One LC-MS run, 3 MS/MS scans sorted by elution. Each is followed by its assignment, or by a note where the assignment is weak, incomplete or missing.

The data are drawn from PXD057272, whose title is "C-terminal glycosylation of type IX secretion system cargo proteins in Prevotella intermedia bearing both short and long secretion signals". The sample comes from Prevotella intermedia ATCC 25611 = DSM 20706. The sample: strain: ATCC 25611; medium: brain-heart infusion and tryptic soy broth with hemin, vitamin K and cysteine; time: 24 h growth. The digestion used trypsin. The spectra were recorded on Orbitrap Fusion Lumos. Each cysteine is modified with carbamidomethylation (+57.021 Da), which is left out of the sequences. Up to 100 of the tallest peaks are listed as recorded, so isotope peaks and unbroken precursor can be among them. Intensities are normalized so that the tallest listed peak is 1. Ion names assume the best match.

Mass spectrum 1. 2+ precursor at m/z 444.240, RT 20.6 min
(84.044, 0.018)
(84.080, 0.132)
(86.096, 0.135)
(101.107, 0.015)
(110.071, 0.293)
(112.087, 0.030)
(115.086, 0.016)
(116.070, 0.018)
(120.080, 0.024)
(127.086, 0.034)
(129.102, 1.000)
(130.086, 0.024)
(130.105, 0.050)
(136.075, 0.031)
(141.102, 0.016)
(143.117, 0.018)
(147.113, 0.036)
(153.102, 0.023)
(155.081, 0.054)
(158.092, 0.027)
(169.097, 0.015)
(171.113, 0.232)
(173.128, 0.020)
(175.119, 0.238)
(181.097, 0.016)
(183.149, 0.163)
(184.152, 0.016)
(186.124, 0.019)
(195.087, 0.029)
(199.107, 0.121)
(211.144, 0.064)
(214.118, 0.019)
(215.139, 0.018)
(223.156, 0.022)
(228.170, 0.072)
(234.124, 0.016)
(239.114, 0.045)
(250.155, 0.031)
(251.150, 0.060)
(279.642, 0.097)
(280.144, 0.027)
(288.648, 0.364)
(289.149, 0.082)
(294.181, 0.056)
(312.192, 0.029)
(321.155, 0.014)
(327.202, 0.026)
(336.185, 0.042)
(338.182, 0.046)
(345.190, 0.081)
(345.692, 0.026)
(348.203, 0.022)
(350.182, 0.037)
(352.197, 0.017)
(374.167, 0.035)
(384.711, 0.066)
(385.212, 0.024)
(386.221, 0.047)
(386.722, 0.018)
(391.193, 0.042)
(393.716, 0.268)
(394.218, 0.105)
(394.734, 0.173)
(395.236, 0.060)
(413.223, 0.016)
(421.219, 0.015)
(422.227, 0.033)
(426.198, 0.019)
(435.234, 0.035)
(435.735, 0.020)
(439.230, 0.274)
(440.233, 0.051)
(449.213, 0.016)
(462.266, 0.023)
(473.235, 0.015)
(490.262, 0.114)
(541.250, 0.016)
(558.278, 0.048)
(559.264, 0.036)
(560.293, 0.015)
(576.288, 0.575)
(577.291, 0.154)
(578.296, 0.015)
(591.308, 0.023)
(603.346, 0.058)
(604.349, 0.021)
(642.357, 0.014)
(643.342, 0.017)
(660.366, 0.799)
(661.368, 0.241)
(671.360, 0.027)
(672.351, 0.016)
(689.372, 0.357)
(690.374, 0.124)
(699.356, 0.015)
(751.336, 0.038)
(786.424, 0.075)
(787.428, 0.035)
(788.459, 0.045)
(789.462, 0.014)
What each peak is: -
Top hit: not identified

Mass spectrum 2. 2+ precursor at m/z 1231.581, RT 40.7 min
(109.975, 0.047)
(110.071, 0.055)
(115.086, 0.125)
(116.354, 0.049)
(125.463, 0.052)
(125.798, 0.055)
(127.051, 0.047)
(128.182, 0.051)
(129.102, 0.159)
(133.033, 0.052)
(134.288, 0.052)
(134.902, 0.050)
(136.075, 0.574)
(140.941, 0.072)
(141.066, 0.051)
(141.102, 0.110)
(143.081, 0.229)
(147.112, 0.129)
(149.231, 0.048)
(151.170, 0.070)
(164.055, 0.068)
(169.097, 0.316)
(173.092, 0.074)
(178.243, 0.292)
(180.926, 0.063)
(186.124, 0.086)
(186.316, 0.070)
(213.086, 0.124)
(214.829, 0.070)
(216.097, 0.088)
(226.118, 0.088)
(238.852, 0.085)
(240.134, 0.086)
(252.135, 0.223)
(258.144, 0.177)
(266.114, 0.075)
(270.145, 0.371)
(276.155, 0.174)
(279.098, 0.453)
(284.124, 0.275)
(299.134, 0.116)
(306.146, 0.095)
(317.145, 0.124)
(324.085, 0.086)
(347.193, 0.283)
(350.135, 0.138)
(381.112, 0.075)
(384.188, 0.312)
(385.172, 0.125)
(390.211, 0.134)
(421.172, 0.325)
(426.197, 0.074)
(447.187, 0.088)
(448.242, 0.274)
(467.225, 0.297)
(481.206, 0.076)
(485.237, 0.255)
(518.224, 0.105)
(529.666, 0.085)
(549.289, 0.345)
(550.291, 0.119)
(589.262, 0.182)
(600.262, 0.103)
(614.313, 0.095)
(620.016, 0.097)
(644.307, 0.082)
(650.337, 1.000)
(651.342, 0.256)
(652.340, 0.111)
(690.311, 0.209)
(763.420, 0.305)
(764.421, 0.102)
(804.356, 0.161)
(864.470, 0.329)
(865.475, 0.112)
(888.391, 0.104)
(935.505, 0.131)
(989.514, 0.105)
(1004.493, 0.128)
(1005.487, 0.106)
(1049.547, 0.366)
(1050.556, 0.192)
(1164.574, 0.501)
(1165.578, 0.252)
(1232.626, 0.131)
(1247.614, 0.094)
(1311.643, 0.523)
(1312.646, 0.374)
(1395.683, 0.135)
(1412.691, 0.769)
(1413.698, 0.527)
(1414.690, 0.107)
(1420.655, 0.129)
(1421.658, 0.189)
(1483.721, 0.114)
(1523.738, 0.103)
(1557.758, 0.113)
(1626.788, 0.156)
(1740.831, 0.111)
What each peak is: 147.112 [y1]; 276.155 [y2]; 347.193 [y3]; 448.242 [y4]; 549.289 [y5]; 650.337 [y6]; 763.420 [y7]; 864.470 [y8]; 935.505 [y9]; 1049.547 [y10]; 1164.574 [y11]; 1311.643 [y12]; 1412.691 [y13]; 173.092 [b2]; 129.102 [y1-H2O]; 258.144 [y2-H2O]; 141.102 [int. PA-CO]; 169.097 [int. PA]; 213.086 [int. DP]; 252.135 [int. PAT-H2O]; 270.145 [int. PAT]; 279.098 [int. YD]; 284.124 [int. DPA]; 385.172 [int. DPAT]; 447.187 [int. YDPA]; 136.075 [Imm-Y]; 550.291 [y5 isotope]; 651.342 [y6 isotope]; 652.340 [y6 2nd isotope]; 764.421 [y7 isotope]; 865.475 [y8 isotope]; 1050.556 [y10 isotope]; 1165.578 [y11 isotope]; 1312.646 [y12 isotope]; 1413.698 [y13 isotope]; 1414.690 [y13 2nd isotope]
Top hit: ATYDPATN(+0.98)TLTFDNATITTTAEK via the M+1 peak [90%]

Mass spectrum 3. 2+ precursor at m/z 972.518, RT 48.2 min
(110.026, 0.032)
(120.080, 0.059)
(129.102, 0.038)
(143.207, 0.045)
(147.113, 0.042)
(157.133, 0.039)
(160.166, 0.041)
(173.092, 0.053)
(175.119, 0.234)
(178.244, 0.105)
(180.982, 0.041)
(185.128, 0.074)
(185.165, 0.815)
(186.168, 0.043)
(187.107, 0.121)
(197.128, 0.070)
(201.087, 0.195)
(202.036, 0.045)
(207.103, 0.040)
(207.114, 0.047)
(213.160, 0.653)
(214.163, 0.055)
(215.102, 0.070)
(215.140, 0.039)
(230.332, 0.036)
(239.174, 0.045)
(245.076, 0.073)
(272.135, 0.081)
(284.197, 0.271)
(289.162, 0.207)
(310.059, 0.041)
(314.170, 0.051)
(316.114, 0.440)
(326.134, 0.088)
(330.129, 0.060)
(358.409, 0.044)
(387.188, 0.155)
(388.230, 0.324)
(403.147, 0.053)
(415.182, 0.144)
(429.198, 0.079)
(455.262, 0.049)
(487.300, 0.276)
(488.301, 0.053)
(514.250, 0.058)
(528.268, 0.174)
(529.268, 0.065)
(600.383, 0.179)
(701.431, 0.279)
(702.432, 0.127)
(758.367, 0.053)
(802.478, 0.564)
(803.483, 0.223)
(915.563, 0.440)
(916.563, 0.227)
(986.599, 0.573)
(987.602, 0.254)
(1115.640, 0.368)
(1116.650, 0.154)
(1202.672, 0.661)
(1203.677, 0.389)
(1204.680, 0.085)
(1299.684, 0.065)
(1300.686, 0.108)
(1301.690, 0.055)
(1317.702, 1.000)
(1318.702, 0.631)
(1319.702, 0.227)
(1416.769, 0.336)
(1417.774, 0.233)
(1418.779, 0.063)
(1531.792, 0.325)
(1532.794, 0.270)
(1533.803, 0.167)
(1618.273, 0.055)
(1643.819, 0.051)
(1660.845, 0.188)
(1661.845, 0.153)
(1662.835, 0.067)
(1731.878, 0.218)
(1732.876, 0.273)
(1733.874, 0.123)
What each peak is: 175.119 [y1]; 289.162 [y2]; 388.230 [y3]; 487.300 [y4]; 600.383 [y5]; 701.431 [y6]; 802.478 [y7]; 915.563 [y8]; 986.599 [y9]; 1115.640 [y10]; 1202.672 [y11]; 1317.702 [y12]; 1416.769 [y13]; 1531.792 [y14]; 1660.845 [y15]; 1731.878 [y16]; 213.160 [b2]; 284.197 [b3]; 528.268 [b5]; 272.135 [y2-NH3]; 1299.684 [y12-H2O]; 1300.686 [y12-NH3]; 1643.819 [y15-NH3]; 185.165 [a2]; 157.133 [int. IA-CO]; 173.092 [int. AE-CO]; 185.128 [int. IA]; 187.107 [int. DV-CO]; 197.128 [int. LT-H2O]; 201.087 [int. AE]; 215.102 [int. DV]; 215.140 [int. LT]; 245.076 [int. ED]; 314.170 [int. IAE]; 316.114 [int. AED]; 330.129 [int. DVD]; 403.147 [int. DSEA]; 415.182 [int. AEDV]; 429.198 [int. IAED]; 186.168 [a2 isotope]; 214.163 [b2 isotope]; 488.301 [y4 isotope]; 529.268 [b5 isotope]; 702.432 [y6 isotope]; 803.483 [y7 isotope]; 916.563 [y8 isotope]; 987.602 [y9 isotope]; 1116.650 [y10 isotope]; 1203.677 [y11 isotope]; 1204.680 [y11 2nd isotope]; 1301.690 [y12-NH3 isotope]; 1318.702 [y12 isotope]; 1319.702 [y12 2nd isotope]; 1417.774 [y13 isotope]; 1418.779 [y13 2nd isotope]; 1532.794 [y14 isotope]; 1533.803 [y14 2nd isotope]; 1661.845 [y15 isotope]; 1662.835 [y15 2nd isotope]; 1732.876 [y16 isotope]; 1733.874 [y16 2nd isotope]
Top hit: VIAEDVDSEALTTLVVNR [99%]
Specificity: one end was not made by the enzyme